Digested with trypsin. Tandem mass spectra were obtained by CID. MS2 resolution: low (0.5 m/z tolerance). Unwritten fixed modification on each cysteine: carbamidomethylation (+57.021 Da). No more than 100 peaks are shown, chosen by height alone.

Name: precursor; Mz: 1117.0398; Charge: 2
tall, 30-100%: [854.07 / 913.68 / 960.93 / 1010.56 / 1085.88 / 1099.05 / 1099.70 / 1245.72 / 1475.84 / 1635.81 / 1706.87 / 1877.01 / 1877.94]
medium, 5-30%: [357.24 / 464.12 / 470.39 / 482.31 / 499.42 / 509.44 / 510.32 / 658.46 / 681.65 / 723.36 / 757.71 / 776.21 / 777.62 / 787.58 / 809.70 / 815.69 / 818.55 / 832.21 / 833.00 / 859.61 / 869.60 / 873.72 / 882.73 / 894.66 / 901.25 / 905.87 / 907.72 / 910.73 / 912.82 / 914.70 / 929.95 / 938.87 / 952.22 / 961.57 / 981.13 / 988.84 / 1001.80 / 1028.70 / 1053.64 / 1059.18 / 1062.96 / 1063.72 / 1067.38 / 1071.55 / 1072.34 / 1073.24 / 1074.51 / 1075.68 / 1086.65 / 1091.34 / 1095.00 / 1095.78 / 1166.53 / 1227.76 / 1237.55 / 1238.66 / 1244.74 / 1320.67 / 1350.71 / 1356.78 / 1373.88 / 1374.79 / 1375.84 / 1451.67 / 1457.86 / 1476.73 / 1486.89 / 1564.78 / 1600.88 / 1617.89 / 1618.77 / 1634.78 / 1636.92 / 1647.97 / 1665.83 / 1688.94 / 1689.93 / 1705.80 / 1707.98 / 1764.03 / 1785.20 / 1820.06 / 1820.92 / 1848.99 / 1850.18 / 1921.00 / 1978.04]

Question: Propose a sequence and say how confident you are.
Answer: VNVTLACTECGDR(+10.01)NYITTK(+8.01)
Probability correct: 0.99

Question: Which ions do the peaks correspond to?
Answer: 357.24 y3; 470.39 y4; 499.42 a5; 509.44 b5-H2O; 818.55 y13^2; 854.07 y14^2; 859.61 b8; 910.73 y15^2; 913.68 y7; 914.70 y7 13C; 952.22 y16-H2O^2; 960.93 y16^2; 1010.56 y17^2; 1028.70 y8; 1085.88 y9; 1227.76 y10-H2O; 1245.72 y10; 1320.67 b12; 1356.78 y11-H2O; 1374.79 y11; 1375.84 y11 13C; 1457.86 y12-H2O; 1475.84 y12; 1476.73 y12 13C; 1486.89 b13; 1600.88 b14; 1617.89 y13-H2O; 1618.77 y13-H2O 13C; 1635.81 y13; 1636.92 y13 13C; 1706.87 y14; 1707.98 y14 13C; 1764.03 b15; 1820.06 y15; 1820.92 y15 13C; 1848.99 a16; 1877.01 b16; 1877.94 b16 13C; 1921.00 y16; 1978.04 b17